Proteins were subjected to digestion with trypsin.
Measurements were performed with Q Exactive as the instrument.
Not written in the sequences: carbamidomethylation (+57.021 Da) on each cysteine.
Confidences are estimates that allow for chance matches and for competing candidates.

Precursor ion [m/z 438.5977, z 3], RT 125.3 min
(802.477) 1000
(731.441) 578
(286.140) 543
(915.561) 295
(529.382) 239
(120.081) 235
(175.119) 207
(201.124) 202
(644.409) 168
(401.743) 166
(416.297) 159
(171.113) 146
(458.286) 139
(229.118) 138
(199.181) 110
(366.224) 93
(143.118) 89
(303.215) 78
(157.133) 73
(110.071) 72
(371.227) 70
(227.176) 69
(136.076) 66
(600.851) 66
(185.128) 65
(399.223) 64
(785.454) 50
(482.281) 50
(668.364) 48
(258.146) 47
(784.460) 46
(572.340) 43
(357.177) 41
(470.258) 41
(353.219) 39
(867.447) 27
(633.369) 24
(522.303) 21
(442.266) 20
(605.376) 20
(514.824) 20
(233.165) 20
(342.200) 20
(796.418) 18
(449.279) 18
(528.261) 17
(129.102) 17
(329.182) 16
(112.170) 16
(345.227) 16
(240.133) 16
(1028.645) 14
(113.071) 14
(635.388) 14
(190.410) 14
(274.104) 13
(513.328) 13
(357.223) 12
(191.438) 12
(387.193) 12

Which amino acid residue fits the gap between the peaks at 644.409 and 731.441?
Gap 87.032: serine (S), residue mass 87.032.

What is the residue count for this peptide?
Number of residues: 12.

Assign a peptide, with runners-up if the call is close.
1) LGDLLASDILKR	0.99

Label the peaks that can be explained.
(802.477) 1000 [y7]
(731.441) 578 [y6]
(286.140) 543 [b3]
(915.561) 295 [y8]
(529.382) 239 [y4]
(120.081) 235 [n/a]
(175.119) 207 [y1]
(201.124) 202 [int DL-CO]
(644.409) 168 [y5]
(401.743) 166 [y7²⁺]
(416.297) 159 [y3]
(171.113) 146 [b2]
(458.286) 139 [y8²⁺]
(229.118) 138 [int DL]
(199.181) 110 [int LL-CO]
(366.224) 93 [y6²⁺]
(143.118) 89 [a2]
(303.215) 78 [y2]
(157.133) 73 [int LA-CO]
(110.071) 72 [n/a]
(371.227) 70 [a4]
(227.176) 69 [int LL]
(136.076) 66 [n/a]
(600.851) 66 [y11²⁺]
(185.128) 65 [int LA]
(399.223) 64 [b4]
(785.454) 50 [y7-NH3]
(482.281) 50 [n/a]
(668.364) 48 [n/a]
(258.146) 47 [a3]
(784.460) 46 [y7-H2O]
(572.340) 43 [y10²⁺]
(357.177) 41 [n/a]
(470.258) 41 [n/a]
(353.219) 39 [n/a]
(867.447) 27 [n/a]
(633.369) 24 [n/a]
(522.303) 21 [n/a]
(442.266) 20 [n/a]
(605.376) 20 [n/a]
(514.824) 20 [y9²⁺]
(233.165) 20 [n/a]
(342.200) 20 [int DLL]
(796.418) 18 [n/a]
(449.279) 18 [y8-H2O²⁺]
(528.261) 17 [n/a]
(129.102) 17 [n/a]
(329.182) 16 [n/a]
(112.170) 16 [n/a]
(345.227) 16 [n/a]
(240.133) 16 [n/a]
(1028.645) 14 [y9]
(113.071) 14 [n/a]
(635.388) 14 [n/a]
(190.410) 14 [n/a]
(274.104) 13 [int ASD]
(513.328) 13 [n/a]
(357.223) 12 [y6-H2O²⁺]
(191.438) 12 [n/a]
(387.193) 12 [n/a]

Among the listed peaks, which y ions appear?
y1, y2, y3, y4, y5, y6, y7, y8, y9, y10 and y11.